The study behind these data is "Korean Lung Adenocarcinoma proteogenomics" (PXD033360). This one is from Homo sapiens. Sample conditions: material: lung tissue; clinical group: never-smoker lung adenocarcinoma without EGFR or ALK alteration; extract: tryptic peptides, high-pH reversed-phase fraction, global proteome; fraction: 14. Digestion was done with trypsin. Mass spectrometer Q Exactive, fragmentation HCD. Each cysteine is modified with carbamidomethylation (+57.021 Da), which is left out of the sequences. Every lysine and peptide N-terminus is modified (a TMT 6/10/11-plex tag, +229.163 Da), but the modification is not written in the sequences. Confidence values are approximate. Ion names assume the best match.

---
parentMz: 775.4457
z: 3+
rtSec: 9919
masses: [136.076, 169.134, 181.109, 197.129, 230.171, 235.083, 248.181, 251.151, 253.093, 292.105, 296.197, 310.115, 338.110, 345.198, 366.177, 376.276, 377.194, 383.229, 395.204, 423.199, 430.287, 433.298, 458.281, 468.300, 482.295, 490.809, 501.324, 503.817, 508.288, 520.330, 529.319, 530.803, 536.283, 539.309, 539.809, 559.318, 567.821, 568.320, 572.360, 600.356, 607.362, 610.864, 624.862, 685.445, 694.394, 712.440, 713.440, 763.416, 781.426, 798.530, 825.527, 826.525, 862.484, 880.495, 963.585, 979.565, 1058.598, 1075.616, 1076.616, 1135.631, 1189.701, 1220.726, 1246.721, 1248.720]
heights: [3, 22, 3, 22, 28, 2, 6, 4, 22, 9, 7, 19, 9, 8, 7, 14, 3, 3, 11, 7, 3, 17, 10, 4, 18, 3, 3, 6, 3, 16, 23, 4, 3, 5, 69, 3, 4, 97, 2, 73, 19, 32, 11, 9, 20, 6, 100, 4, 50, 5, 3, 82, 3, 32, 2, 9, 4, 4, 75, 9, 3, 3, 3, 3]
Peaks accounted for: y1 at 376.276 | y2 at 433.298 | y3 at 520.330 | y4 at 607.362 | y5 at 694.394 | y6 at 781.426 | y7 at 880.495 | y8 at 979.565 | y9 at 1076.616 | y10 at 1189.701 | y11 at 1246.721 | b1 at 345.198 | b2 at 458.281 | b3 at 529.319 | b4 at 600.356 | b5 at 713.440 | b6 at 826.525 | b7 at 963.585 | b7²⁺ at 482.295 | b8²⁺ at 539.809 | b9 at 1135.631 | b9²⁺ at 568.320 | b10 at 1248.720 | b10²⁺ at 624.862 | y6-H2O at 763.416 | y7-H2O at 862.484 | y9-H2O at 1058.598 | b8-H2O²⁺ at 530.803 | b9-H2O²⁺ at 559.318 | a2 at 430.287 | a3 at 501.324 | a4 at 572.360 | a5 at 685.445 | a6 at 798.530 | a10 at 1220.726 | int. PV-CO at 169.134 | int. PV at 197.129 | int. LH at 251.151 | int. HD at 253.093 | int. PVV at 296.197 | int. HDG at 310.115 | int. LHD at 366.177 | int. PVVS at 383.229 | int. LHDG at 423.199 | tag ion at 230.171
Putative IDs:
* DLAALLHDGIPVVSSSSGK - 0.99
PTMs: only the fixed ones
Elemental formula: C97[13C]8H176N24[15N]2O32
Share of listed intensity explained: 89%
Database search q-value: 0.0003
Order not shown by the fragments: none